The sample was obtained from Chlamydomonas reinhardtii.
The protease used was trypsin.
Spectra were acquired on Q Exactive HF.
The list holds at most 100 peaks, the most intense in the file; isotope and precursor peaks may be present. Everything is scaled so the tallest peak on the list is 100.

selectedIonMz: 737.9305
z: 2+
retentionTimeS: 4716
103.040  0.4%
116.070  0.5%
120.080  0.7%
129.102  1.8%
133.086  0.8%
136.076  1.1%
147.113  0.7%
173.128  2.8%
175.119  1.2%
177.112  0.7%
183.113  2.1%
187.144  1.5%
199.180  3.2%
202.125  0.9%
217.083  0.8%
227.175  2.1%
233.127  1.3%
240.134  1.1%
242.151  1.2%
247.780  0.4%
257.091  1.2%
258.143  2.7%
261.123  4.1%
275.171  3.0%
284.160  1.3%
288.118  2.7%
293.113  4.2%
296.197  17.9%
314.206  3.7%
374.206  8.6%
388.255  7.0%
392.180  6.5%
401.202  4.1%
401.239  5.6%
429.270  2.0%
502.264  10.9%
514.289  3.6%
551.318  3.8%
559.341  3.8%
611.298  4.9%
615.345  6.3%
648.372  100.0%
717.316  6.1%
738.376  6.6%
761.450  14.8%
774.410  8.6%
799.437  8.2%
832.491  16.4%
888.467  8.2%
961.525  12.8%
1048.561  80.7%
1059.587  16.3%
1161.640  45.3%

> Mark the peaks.
147.113 y1 +K
275.171 y2 +Q
388.255 y3 +L
551.318 y4 +Y
648.372 y5 +P
761.450 y6 +L
832.491 y7 +A
961.525 y8 +E
1048.561 y9 +S
1161.640 y10 +L
314.206 b3 +VTI
129.102 y1-H2O
258.143 y2-NH3
183.113 b2-H2O
296.197 b3-H2O
173.128 a2
199.180 IL-CO internal
217.083 SE internal
227.175 IL internal
233.127 PY-CO internal
242.151 LQ internal
261.123 PY internal
288.118 SEA internal
374.206 LPY internal
401.202 LSEA internal
502.264 PYLQ internal
136.076 immonium Y

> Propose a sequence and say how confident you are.
VTILSEALPYLQK
Reliability: 99%

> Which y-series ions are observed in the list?
y1, y2, y3, y4, y5, y6, y7, y8, y9 and y10.

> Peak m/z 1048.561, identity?
m/z 1048.561 corresponds to y9, i.e. the last 9 residues (SEALPYLQK), charge 1+.

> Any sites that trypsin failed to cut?
No missed sites.

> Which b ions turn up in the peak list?
b3.